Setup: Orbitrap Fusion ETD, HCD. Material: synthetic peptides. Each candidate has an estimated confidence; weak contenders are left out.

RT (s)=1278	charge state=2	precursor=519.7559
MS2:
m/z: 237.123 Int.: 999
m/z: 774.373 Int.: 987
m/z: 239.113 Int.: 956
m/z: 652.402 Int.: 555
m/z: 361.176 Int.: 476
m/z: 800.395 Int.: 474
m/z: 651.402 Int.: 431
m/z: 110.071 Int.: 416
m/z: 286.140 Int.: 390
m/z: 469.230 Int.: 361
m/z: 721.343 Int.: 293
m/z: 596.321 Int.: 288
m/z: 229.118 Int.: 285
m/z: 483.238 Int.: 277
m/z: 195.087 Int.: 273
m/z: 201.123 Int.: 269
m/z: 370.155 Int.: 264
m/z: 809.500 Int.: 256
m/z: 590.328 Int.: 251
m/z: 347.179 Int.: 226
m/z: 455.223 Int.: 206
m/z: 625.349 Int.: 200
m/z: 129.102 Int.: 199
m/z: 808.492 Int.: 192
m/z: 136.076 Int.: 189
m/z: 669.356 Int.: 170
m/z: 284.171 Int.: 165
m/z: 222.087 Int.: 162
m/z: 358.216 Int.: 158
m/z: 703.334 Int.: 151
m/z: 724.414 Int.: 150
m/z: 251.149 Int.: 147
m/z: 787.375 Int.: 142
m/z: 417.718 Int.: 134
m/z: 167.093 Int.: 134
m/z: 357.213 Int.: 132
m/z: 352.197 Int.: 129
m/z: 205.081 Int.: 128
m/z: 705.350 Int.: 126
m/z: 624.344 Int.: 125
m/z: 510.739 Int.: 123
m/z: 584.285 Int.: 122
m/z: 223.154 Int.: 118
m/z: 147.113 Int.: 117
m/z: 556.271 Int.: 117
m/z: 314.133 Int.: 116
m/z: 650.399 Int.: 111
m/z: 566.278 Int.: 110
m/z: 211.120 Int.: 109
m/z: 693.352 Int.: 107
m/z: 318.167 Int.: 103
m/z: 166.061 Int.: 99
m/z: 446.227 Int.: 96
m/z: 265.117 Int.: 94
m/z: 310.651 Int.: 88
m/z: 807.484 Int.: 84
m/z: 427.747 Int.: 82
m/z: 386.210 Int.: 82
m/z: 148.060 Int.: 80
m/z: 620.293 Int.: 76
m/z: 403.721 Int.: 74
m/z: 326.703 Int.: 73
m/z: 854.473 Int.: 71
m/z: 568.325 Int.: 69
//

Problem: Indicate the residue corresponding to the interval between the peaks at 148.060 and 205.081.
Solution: gap=57.021; residue=glycine (G); residue mass=57.021

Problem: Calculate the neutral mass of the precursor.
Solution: Applying (m/z − 1.00728) × 2 yields 1037.497 Da.

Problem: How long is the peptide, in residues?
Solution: 9 amino acid residues.

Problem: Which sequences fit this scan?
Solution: THMITHIGE
Match confidence: confident

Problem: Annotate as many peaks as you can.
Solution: 148.060 [y1 +E], 205.081 [y2 +G], 318.167 [y3 +I], 455.223 [y4 +H], 556.271 [y5 +T], 669.356 [y6 +I], 800.395 [y7 +M], 469.230 [y8++ +H], 239.113 [b2 +TH], 370.155 [b3 +M], 483.238 [b4 +I], 584.285 [b5 +T], 721.343 [b6 +H], 361.176 [b6++], 417.718 [b7++ +I], 446.227 [b8++ +G], 566.278 [b5-H2O], 703.334 [b6-H2O], 211.120 [a2], 693.352 [a6], 352.197 [internal ITH], 110.071 [imm H]

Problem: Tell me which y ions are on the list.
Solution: y1, y2, y3, y4, y5, y6, y7 and y8.